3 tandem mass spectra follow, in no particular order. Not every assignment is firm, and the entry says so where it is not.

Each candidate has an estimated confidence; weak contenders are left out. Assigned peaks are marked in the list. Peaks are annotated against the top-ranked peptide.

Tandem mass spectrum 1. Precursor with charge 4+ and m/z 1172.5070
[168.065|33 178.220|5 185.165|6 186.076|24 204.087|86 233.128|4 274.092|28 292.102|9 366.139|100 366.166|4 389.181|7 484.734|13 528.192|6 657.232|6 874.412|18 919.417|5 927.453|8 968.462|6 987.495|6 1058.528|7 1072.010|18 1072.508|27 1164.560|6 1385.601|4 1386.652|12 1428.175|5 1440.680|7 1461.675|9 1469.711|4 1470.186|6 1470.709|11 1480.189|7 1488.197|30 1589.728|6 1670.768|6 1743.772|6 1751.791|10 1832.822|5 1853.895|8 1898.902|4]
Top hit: no confident match

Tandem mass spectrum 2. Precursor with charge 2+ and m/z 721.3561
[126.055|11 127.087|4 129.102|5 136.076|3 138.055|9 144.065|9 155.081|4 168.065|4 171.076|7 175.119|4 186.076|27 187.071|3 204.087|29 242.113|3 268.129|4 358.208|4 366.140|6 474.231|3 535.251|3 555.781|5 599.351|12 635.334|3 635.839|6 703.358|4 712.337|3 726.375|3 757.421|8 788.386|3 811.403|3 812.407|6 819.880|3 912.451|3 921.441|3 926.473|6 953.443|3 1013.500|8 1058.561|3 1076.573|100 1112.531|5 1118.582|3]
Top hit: none found

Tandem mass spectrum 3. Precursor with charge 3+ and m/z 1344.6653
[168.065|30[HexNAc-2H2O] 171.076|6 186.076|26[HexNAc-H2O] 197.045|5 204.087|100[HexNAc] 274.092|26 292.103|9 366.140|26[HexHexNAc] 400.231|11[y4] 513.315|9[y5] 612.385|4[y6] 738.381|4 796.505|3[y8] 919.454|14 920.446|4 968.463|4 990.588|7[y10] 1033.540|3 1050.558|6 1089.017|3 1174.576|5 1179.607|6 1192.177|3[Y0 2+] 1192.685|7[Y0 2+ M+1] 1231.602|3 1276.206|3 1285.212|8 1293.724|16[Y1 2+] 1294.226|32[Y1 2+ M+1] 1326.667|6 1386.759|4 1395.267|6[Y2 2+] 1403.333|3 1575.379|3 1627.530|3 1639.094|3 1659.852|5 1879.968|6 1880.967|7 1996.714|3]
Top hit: QLINALQINNTAVGHALVLPAGR, glycosylated (about 1648 Da of glycan, composition uncertain), taking the precursor as the M+1 isotope peak (90%)

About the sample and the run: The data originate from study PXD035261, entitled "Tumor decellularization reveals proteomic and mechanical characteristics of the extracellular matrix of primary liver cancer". Species of origin: Homo sapiens. The study characterizes the extracellular matrix of primary liver cancers (hepatocellular carcinoma and cholangiocarcinoma) by decellularizing tumor and adjacent liver tissue and profiling the matrix proteome, alongside mechanical testing. Tumor and adjacent non-tumor matrix scaffolds from patients were analyzed by label-free proteomics, some with repeat injections. The digestion used trypsin. The instrument in this experiment was Orbitrap Fusion Lumos; ions were fragmented by HCD.